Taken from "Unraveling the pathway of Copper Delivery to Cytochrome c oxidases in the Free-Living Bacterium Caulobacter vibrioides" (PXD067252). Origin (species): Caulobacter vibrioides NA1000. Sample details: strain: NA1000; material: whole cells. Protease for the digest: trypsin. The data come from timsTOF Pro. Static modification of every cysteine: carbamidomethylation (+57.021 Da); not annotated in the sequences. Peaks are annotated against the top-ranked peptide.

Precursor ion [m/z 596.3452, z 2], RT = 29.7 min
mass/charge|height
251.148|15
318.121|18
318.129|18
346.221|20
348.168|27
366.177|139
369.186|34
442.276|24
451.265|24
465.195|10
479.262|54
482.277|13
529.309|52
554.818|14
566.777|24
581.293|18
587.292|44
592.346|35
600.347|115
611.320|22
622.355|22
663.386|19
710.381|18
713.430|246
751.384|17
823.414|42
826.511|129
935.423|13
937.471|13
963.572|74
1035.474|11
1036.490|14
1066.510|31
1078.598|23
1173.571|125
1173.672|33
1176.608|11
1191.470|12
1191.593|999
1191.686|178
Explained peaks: {"y7": 713.430, "precursor": 1191.686, "b3": 366.177, "y8": 826.511, "y6": 600.347, "y9": 963.572, "b4": 479.262, "y5": 529.309, "b5": 592.346, "b3-H2O": 348.168, "y4": 442.276, "a4": 451.265, "y10": 1078.598, "b6": 663.386}
Candidate: LDHILASPGLR (prob. 99%)
Monoisotopic mass: 1190.6772 Da; Backbone bonds with an ion: 7 of 10; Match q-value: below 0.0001; Protein: Exodeoxyribonuclease III (CCNA_03821, A0A0H3CG43); Observed mass: 1190.676 Da